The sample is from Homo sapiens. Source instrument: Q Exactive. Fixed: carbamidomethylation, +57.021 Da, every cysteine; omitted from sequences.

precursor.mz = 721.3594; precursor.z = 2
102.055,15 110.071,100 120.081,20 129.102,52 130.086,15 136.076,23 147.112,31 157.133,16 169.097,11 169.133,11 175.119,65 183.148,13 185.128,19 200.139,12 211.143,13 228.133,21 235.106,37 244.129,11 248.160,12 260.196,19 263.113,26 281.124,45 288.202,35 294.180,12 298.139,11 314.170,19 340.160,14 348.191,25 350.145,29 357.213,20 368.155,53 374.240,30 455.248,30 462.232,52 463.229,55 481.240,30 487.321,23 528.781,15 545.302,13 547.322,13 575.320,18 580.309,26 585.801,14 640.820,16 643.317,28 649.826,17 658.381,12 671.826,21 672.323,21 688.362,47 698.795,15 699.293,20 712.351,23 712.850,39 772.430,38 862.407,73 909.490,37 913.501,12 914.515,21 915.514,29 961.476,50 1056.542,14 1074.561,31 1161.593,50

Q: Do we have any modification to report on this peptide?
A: Yes. On the peptide: phosphorylation on T1.

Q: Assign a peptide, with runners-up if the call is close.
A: T(ph)VSLWSLINSNK, good, 95%

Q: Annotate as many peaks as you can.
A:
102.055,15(n/a) 110.071,100(n/a) 120.081,20(n/a) 129.102,52(y1-H2O) 130.086,15(y1-NH3) 136.076,23(n/a) 147.112,31(y1) 157.133,16(n/a) 169.097,11(n/a) 169.133,11(n/a) 175.119,65(n/a) 183.148,13(n/a) 185.128,19(n/a) 200.139,12(n/a) 211.143,13(n/a) 228.133,21(n/a) 235.106,37(n/a) 244.129,11(y2-NH3) 248.160,12(n/a) 260.196,19(n/a) 263.113,26(n/a) 281.124,45(n/a) 288.202,35(n/a) 294.180,12(n/a) 298.139,11(n/a) 314.170,19(n/a) 340.160,14(n/a) 348.191,25(y3) 350.145,29(n/a) 357.213,20(n/a) 368.155,53(n/a) 374.240,30(n/a) 455.248,30(n/a) 462.232,52(y4) 463.229,55(n/a) 481.240,30(y8^2) 487.321,23(n/a) 528.781,15(y9-H2O^2) 545.302,13(n/a) 547.322,13(n/a) 575.320,18(y5) 580.309,26(n/a) 585.801,14(n/a) 640.820,16(n/a) 643.317,28(n/a) 649.826,17(n/a) 658.381,12(n/a) 671.826,21(n/a) 672.323,21(n/a) 688.362,47(y6) 698.795,15(n/a) 699.293,20(n/a) 712.351,23(precursor-H2O^2) 712.850,39(precursor-NH3^2) 772.430,38(n/a) 862.407,73(n/a) 909.490,37(n/a) 913.501,12(n/a) 914.515,21(n/a) 915.514,29(n/a) 961.476,50(y8) 1056.542,14(y9-H2O) 1074.561,31(y9) 1161.593,50(y10)

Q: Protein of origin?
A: Myotubularin (MTM1, Q13496), residues 495 to 506.